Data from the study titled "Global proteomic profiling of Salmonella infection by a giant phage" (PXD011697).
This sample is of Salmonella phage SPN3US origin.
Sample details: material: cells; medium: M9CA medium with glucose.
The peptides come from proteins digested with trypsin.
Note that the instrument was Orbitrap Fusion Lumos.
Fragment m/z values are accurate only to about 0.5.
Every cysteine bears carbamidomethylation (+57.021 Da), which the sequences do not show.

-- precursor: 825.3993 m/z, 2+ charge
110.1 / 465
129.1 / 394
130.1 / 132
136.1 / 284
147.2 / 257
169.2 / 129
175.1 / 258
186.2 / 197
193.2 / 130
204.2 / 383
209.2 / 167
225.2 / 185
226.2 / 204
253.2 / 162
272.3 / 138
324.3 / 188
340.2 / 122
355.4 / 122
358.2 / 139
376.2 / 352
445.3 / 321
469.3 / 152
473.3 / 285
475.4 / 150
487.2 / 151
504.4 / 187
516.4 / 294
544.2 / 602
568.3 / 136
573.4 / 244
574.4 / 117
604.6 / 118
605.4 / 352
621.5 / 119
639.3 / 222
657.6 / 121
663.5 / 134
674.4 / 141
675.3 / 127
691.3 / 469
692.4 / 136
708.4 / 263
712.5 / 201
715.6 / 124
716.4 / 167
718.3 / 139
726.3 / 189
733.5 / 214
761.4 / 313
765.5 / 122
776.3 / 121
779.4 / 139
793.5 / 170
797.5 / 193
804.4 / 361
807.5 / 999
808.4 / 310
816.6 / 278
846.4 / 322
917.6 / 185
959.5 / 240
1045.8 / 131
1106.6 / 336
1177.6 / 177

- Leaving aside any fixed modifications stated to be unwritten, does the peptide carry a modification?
  No, nothing to report.

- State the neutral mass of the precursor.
  1648.784 Da, obtained as 2 × (m/z − 1.00728).

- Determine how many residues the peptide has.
  Its length is 15 residues.

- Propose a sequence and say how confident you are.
  GYDHAFLLQTQGDGK
Match confidence: 99%

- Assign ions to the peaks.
  147.2 is y1, 204.2 is y2, 376.2 is y4, 504.4 is y5, 605.4 is y6, 733.5 is y7, 846.4 is y8, 959.5 is y9, 1106.6 is y10, 1177.6 is y11, 473.3 is b4, 544.2 is b5, 691.3 is b6, 804.4 is b7, 917.6 is b8, 129.1 is y1-H2O, 186.2 is y2-H2O, 487.2 is y5-NH3, 716.4 is y7-NH3, 193.2 is a2, 445.3 is a4, 516.4 is a5, 358.2 is y4-H2O or y7-H2O(2+), 816.6 is p-H2O(2+), 110.1 is imm(H), 136.1 is imm(Y), 692.4 is b6 iso1